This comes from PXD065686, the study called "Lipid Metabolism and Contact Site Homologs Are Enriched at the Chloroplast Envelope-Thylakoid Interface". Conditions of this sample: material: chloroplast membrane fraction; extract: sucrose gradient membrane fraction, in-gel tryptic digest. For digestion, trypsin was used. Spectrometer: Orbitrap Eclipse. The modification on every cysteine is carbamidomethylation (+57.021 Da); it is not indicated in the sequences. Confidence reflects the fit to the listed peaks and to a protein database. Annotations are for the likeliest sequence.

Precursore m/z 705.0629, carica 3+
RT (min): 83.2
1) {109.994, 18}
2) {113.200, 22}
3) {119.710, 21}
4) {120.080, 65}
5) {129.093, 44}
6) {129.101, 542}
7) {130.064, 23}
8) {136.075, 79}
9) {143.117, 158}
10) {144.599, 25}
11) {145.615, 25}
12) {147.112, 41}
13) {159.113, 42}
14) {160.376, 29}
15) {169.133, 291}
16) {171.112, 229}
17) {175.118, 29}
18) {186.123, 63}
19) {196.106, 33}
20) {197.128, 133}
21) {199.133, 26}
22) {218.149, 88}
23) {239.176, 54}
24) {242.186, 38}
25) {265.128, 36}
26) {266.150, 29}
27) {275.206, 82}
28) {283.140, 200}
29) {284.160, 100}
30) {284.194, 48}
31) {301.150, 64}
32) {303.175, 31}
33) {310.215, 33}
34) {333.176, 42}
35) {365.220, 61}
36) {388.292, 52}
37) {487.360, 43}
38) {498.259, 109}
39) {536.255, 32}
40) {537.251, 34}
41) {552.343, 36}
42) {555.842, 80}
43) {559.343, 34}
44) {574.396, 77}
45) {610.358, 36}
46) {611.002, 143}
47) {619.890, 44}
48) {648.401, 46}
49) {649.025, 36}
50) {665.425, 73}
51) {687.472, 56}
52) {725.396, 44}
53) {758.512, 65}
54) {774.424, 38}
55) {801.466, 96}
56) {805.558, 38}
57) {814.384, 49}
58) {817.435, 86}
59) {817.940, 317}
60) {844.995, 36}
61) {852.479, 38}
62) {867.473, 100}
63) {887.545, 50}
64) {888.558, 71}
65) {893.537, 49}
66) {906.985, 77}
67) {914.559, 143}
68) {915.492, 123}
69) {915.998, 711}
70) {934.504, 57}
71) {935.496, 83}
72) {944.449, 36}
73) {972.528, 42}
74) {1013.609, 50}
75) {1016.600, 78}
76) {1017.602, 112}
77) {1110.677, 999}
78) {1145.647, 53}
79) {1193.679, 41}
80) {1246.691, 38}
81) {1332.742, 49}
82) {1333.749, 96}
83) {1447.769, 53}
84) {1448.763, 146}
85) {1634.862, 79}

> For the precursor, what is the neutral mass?
Using (m/z − 1.00728) × 3, the mass is 2112.167 Da.

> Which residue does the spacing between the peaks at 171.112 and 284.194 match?
The separation is 113.082, consistent with leucine or isoleucine (L/I) at residue mass 113.084.

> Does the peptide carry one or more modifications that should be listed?
No.

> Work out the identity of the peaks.
ion	m/z
y1-H2O	129.10
a2	143.12
y1	147.11
b2	171.11
y2	275.21
b3	284.19
y3	388.29
y4	487.36
y5	574.40
b7-H2O	648.40
y6	687.47
y7	758.51
y15^2	817.44
y8	887.55
y17-NH3^2	906.99
y17^2	915.49
y9	1016.60
y12	1332.74
y13	1447.77

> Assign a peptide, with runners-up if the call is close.
VAIPVSVDSTQEEALSVLKK
Confidence: firm, 99%

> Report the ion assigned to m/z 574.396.
m/z 574.396 represents y5, namely the last 5 residues (SVLKK), charge 1+.